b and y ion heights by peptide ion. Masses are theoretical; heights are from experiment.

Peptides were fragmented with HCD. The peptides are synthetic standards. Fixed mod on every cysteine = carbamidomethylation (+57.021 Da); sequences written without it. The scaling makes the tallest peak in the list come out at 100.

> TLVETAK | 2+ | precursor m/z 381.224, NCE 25
147.113	28	y1
215.139	46	b2
319.198	13	y3
448.240	33	y4
547.309	100	y5
660.393	15	y6

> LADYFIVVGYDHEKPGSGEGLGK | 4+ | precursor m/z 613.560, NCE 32
147.113	4	y1
185.128	36	b2
204.134	8	y2
300.155	28	b3
317.218	2	y3
374.240	11	y4
399.207	2	y12+++
401.209	5	y9++
437.549	1	y13+++
463.219	3	b4
465.256	1	y10++
491.904	1	y14+++
503.282	1	y5
510.911	6	y15+++
543.934	7	y16+++
560.304	4	y6
576.957	5	y17+++
583.294	2	b15+++
598.307	21	y12++
610.287	12	b5
614.651	4	y18+++
647.336	3	y7
650.320	2	b18+++
655.820	8	y13++
663.674	2	y19+++
704.357	4	y8
723.371	5	b6
737.352	10	y14++
765.863	82	y15++
780.050	1	y22+++
801.410	45	y9
815.397	93	y16++
822.440	2	b7
864.931	100	y17++
921.473	41	y18++
929.505	13	y10
995.007	17	y19++
1058.548	6	y11
1076.539	2	y20++
1169.571	1	y22++
1195.607	5	y12
1310.634	2	y13
1530.718	3	y15
1629.787	1	y16

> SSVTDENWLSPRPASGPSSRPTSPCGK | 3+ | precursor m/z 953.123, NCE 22
175.071	8	b2
204.134	6	y2
274.140	9	b3
375.187	11	b4
461.218	8	y4
490.214	9	b5
619.257	9	b6
743.359	7	y15++
869.936	65	y17++
913.452	100	y18++
919.379	15	b8
969.994	56	y19++
1063.034	19	y20++
1119.495	7	b10
1120.055	27	y21++
1184.577	18	y22++
1199.075	8	b23++
1242.090	17	y23++
1292.614	36	y24++

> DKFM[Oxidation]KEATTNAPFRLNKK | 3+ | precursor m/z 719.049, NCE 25
147.113	100	y1
244.129	36	b2
391.198	19	b3
451.782	25	y7++
538.233	18	b4
627.295	23	b11++
666.328	22	b5
680.888	25	y12++
745.410	52	y13++
809.457	52	y14++
902.557	43	y7
956.509	43	y16++
1005.017	78	b17++

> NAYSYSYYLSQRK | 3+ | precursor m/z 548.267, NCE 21
186.087	17	b2
303.214	1	y2
349.151	5	b3
436.183	1	b4
522.777	5	y8++
604.309	11	y9++
647.825	40	y10++
729.357	100	y11++
764.875	13	y12++

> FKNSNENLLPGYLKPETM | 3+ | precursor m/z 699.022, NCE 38
150.058	41	y1
251.106	94	y2
276.171	29	b2
390.214	19	b3
417.691	23	b7++
474.233	18	b8++
477.201	100	y4
518.263	65	y9++
605.296	76	y5
718.380	19	y6
720.331	35	b6
834.374	79	b7
881.444	18	y7
938.465	58	y8
947.458	80	b8
1035.518	97	y9
1060.542	11	b9

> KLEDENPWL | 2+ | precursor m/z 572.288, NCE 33
132.102	10	y1
242.186	3	b2
308.153	1	b5++
318.181	8	y2
365.174	3	b6++
371.229	7	b3
413.701	1	b7++
415.234	11	y3
486.256	8	b4
615.298	13	b5
729.341	100	b6
826.394	25	b7
1012.473	7	b8

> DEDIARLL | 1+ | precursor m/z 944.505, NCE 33
245.077	4	b2
360.104	47	b3
401.287	7	y3
472.324	10	y4
473.188	16	b4
544.225	9	b5
585.408	100	y5
700.326	20	b6
700.435	18	y6
813.410	10	b7
829.478	69	y7

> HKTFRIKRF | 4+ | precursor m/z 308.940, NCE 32
166.086	24	y1
266.161	32	b2
322.187	58	y2
360.237	100	y5++
433.772	56	y6++
450.282	31	y3
484.295	46	y7++
563.366	27	y4

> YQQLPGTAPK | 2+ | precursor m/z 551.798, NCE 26
147.113	13	y1
244.166	24	y2
285.666	4	y6++
292.129	87	b2
315.203	5	y3
420.188	42	b3
470.267	14	y9++
473.272	6	y5
533.272	24	b4
570.325	100	y6
683.409	33	y7
687.346	4	b6
811.467	69	y8
859.431	7	b8

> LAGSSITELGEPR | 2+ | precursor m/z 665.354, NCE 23
175.119	12	y1
185.128	45	b2
242.150	25	b3
272.172	65	y2
329.182	18	b4
401.209	22	y7++
401.214	22	y3
416.214	16	b5
458.236	61	y4
529.298	20	b6
571.320	33	y5
573.293	31	y11++
608.812	28	y12++
700.362	42	y6
759.388	16	b8
801.410	100	y7
914.494	27	y8
1001.526	26	y9
1058.536	12	b11
1145.580	35	y11
1216.617	9	y12

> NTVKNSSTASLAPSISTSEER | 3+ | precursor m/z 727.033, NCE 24
175.119	2	y1
216.098	4	b2
304.162	1	y2
315.166	2	b3
416.712	2	b8++
433.204	1	y3
452.230	5	b9++
495.746	16	b10++
503.246	53	y9++
520.236	2	y4
538.765	8	y10++
552.288	9	b11++
587.807	13	b12++
621.284	4	y5
708.316	12	y6
768.381	1	y15++
821.400	5	y7
903.453	3	b9
908.432	5	y8
990.485	11	b10
1005.485	100	y9
1076.522	15	y10
1103.569	4	b11
1174.606	12	b12
1189.606	2	y11
1276.638	2	y12

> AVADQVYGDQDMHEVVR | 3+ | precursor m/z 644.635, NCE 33
171.113	68	b2
175.119	21	y1
242.150	12	b3
274.187	12	y2
320.182	5	y5++
357.177	6	b4
373.256	17	y3
385.703	5	y6++
485.235	8	b5
502.298	22	y4
507.245	11	y8++
564.759	11	y9++
584.304	4	b6
593.269	48	y10++
639.357	28	y5
674.801	100	y11++
724.335	27	y12++
770.398	20	y6
788.365	7	y13++
845.878	8	y14++
881.397	19	y15++
885.425	20	y7
1013.483	14	y8
1128.510	11	y9
1185.532	43	y10
1348.595	40	y11
1447.663	4	y12